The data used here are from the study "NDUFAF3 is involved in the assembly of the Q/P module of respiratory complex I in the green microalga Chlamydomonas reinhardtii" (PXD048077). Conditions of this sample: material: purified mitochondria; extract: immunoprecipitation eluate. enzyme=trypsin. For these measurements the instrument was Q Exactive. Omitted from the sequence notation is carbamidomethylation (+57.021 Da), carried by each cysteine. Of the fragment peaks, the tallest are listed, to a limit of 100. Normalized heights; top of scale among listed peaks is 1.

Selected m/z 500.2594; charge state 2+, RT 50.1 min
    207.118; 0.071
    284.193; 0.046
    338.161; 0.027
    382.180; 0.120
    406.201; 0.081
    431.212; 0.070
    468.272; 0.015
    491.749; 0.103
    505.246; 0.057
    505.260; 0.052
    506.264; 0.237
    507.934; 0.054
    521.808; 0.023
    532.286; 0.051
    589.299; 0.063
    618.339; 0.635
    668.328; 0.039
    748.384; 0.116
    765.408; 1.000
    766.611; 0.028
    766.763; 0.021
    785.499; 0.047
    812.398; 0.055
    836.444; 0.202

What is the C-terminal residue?
R (arginine).

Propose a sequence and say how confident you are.
YAFLGCLR
Probability correct: 0.99

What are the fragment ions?
y(6) = 765.408 | y(5) = 618.339 | y(7) = 836.444 | b(3) = 382.180 | y(6)-NH3 = 748.384 | prec-NH3++ = 491.749 | y(3)-NH3 = 431.212 | y(4) = 505.260